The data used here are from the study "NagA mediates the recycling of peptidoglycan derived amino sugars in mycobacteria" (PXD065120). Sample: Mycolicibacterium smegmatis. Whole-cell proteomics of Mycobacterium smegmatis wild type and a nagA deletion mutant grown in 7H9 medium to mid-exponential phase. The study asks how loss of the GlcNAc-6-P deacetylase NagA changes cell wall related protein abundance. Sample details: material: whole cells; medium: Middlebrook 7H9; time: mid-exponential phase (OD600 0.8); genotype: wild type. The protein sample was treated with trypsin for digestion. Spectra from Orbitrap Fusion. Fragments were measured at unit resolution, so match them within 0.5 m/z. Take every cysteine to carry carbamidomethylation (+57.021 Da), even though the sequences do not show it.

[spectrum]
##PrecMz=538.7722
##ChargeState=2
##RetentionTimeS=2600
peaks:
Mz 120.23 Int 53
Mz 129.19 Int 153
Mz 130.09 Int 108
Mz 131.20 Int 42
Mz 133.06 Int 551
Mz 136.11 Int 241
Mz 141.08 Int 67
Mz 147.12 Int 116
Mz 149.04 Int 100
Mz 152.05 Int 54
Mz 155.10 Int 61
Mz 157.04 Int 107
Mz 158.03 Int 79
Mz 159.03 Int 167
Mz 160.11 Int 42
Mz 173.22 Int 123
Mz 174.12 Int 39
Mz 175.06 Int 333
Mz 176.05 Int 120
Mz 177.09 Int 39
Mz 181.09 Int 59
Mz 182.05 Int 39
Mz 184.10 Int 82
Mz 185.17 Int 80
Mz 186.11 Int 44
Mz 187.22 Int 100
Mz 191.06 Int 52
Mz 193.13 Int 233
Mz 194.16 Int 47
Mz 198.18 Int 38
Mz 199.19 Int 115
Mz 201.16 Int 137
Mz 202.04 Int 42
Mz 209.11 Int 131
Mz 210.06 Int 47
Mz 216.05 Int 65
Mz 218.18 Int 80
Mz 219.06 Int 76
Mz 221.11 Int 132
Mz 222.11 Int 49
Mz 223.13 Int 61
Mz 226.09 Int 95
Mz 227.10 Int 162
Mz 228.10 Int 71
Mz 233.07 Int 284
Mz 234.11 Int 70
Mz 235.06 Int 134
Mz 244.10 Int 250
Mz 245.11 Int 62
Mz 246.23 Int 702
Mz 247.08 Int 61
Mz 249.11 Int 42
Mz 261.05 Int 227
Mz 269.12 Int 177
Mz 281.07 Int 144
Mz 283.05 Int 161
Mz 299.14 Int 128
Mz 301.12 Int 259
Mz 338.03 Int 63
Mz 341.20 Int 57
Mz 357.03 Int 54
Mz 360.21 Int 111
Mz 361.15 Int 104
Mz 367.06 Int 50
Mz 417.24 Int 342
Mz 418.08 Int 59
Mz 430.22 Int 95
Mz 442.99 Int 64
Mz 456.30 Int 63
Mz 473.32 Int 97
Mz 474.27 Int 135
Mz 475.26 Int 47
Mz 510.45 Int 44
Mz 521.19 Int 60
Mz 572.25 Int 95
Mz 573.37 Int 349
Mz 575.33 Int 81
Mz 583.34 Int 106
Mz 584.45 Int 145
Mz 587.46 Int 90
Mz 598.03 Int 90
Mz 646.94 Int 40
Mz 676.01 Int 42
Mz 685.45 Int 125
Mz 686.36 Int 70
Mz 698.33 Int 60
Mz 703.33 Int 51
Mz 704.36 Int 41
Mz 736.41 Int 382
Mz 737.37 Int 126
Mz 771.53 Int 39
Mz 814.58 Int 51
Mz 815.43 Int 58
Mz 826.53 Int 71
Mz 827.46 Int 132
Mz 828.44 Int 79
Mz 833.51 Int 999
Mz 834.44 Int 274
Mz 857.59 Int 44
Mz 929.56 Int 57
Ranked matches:
1. DQPYVLDAR: 0.99
Modified residues: none
Calculated monoisotopic mass: 1075.5298 Da
Mass error: +0.0 ppm
Matched intensity: 40%
Bonds covered: 7 of 8
Source protein: Immunogenic protein MPB64/MPT64 (MSMEG_1051, A0QRB0)
Protein's organism: Mycolicibacterium smegmatis
Neutral mass: 1075.530 Da
Residues the ladder does not order: D1-Q2
Matched peaks: y7 at 833.51, y2 at 246.23, y6 at 736.41, y5 at 573.37, y7 2+ at 417.24, y1 at 175.06, y7 isotope at 834.44, b2 at 244.10, imm Y at 136.11, b2-NH3 at 227.10, y4 at 474.27, y6 isotope at 737.37, y1-H2O at 157.04, y3 at 361.15, b2-H2O at 226.09, a5 at 575.33, a2 at 216.05, y4-H2O at 456.30, b6-H2O at 698.33, y7-H2O at 815.43, b3 at 341.20, y4 isotope at 475.26